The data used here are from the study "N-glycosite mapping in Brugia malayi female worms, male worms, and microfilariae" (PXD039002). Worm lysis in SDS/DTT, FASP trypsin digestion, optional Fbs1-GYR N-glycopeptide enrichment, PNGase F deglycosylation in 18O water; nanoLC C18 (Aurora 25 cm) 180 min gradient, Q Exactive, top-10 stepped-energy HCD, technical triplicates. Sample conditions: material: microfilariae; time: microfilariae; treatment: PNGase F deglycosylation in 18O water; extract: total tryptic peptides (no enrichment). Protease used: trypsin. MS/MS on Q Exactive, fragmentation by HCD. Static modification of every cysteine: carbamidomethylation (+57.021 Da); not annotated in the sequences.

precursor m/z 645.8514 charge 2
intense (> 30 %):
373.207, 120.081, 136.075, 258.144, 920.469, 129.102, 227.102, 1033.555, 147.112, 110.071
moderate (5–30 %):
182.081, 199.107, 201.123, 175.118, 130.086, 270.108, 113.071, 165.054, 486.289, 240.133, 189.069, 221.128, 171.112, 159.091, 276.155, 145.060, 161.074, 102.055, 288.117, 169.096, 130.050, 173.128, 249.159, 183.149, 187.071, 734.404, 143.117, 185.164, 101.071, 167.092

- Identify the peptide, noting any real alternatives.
  1. SGILGETFLPEK (0.99)

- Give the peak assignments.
  102.055: immonium E
120.081: immonium F
129.102: y1-H2O
130.086: y1-NH3
143.117: internal-GI-CO
145.060: b2
147.112: y1
171.112: internal-GI
187.071: internal-GE
199.107: internal-PE-CO
227.102: internal-PE
240.133: b3-H2O
258.144: b3
270.108: internal-GET-H2O
276.155: y2
288.117: internal-GET
373.207: y3
486.289: y4
734.404: y6
920.469: y8
1033.555: y9

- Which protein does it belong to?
  Bm3347 (Bm3347, A0A0H5S1Z9), residues 56 to 67.

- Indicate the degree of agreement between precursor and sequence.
  Calculated m/z 645.8506 implies an error of +1.2 ppm.